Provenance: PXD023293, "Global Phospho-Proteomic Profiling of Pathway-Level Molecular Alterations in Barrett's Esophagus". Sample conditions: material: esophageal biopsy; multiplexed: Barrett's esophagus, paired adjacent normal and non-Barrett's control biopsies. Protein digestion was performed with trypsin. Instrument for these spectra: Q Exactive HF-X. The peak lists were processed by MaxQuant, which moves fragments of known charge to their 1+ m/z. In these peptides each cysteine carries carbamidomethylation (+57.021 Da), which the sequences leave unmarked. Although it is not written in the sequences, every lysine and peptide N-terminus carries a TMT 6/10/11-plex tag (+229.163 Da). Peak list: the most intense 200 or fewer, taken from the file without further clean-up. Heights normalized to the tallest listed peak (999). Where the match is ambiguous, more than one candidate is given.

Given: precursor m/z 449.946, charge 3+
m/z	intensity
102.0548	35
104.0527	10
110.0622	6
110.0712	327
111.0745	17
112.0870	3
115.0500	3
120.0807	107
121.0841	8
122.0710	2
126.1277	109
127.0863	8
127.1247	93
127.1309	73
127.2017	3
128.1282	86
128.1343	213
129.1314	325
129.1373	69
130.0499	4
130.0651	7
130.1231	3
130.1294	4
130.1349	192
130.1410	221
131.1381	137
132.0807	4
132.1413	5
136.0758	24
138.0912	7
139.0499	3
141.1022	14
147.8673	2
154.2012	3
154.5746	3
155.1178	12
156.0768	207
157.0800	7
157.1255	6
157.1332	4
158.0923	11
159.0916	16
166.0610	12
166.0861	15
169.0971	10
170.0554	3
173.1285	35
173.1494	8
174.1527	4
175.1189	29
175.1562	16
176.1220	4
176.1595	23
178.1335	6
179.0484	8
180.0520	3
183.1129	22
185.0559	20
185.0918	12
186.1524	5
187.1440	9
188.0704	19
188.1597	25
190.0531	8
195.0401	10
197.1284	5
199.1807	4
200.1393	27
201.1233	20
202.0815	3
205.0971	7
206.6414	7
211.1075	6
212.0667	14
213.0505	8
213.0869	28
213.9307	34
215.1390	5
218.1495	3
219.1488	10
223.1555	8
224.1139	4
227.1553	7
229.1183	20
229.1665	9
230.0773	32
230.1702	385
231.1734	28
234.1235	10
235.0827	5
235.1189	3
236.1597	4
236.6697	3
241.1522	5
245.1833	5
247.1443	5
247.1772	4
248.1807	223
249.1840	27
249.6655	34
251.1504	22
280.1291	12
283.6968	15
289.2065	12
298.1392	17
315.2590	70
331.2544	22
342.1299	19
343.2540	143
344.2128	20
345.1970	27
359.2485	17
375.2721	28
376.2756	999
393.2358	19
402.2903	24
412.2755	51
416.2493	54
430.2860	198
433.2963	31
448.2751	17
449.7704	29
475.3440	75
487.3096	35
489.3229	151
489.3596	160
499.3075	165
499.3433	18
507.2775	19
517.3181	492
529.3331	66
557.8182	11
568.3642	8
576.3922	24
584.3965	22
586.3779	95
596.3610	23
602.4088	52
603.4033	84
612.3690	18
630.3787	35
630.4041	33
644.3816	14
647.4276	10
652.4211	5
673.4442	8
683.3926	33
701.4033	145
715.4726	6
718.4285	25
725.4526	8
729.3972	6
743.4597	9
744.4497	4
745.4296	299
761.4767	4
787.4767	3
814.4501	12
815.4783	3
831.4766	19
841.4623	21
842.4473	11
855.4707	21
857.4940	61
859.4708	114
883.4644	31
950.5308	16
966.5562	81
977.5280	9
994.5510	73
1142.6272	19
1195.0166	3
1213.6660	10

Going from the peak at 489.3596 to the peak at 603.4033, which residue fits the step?
A gap of 114.0437 fits asparagine (N), residue mass 114.0429.

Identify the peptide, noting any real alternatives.
1. LSSLDNLK | 99%

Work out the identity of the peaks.
  126.13 tag reporter
  127.12 tag reporter
  127.13 tag reporter
  128.13 tag reporter
  128.13 tag reporter
  129.13 tag reporter
  129.14 tag reporter
  130.13 tag reporter
  130.13 tag reporter
  130.14 tag reporter
  131.14 tag reporter
  132.14 tag reporter 13C
  173.13 SL-CO internal
  183.11 SL-H2O internal
  201.12 SL internal
  202.08 DN-CO internal
  229.12 LD internal
  230.08 DN internal
  230.17 cleaved tag
  231.17 cleaved tag 13C
  236.67 y2-NH3++
  245.18 y2++
  315.26 a1
  343.25 b1
  359.25 y1-NH3
  376.28 y1
  402.29 a2
  412.28 b2-H2O
  430.29 b2
  489.32 a3
  489.36 y2
  499.31 b3-H2O
  517.32 b3
  586.38 y3-NH3
  602.41 a4
  603.40 y3
  630.40 b4
  701.40 y4-NH3
  718.43 y4
  745.43 b5
  831.48 a6
  841.46 b6-H2O
  842.45 b6-NH3
  859.47 b6

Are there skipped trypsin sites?
It has none.

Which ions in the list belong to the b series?
b1, b2, b3, b4, b5 and b6.

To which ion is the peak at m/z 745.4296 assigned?
The ion b5 gives the peak at m/z 745.4296; it corresponds to the first 5 residues (LSSLD), charge 1+.